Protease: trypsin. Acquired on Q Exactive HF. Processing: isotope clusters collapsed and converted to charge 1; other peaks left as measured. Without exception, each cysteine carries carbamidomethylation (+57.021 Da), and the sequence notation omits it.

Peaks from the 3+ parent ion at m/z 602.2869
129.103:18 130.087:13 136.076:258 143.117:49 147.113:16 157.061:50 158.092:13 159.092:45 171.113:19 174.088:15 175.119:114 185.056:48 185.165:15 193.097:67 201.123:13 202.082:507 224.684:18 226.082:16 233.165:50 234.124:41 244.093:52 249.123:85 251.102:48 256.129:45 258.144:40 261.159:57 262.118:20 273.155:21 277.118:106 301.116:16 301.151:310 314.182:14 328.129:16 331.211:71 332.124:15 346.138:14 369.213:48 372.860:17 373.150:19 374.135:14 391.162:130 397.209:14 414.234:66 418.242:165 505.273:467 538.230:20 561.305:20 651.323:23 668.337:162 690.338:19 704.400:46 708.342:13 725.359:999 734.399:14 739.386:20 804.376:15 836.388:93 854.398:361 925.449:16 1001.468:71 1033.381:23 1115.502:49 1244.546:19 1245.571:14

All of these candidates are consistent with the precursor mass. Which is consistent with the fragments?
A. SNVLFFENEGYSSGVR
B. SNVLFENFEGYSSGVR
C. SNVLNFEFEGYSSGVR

Result: B, SNVLFENFEGYSSGVR.

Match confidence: very strong, 99%
Matched peaks: 175.119 [y1 +R] | 331.211 [y3 +GV] | 418.242 [y4 +S] | 505.273 [y5 +S] | 668.337 [y6 +Y] | 725.359 [y7 +G] | 854.398 [y8 +E] | 1001.468 [y9 +F] | 1115.502 [y10 +N] | 1244.546 [y11 +E] | 202.082 [b2 +SN] | 301.151 [b3 +V] | 414.234 [b4 +L] | 561.305 [b5 +F] | 690.338 [b6 +E] | 158.092 [y1-NH3] | 314.182 [y3-NH3] | 836.388 [y8-H2O] | 185.056 [b2-NH3] | 397.209 [b4-NH3] | 174.088 [a2] | 273.155 [a3] | 226.082 [int(EN-H2O)] | 233.165 [int(LF-CO)] | 234.124 [int(NF-CO)] | 244.093 [int(EN)] | 249.123 [int(FE-CO)] | 251.102 [int(YS)] | 261.159 [int(LF)] | 262.118 [int(NF)] | 277.118 [int(FE)] | 373.150 [int(FEN-H2O)] | 391.162 [int(FEN)] | 538.230 [int(FENF)] | 136.076 [imm. Y]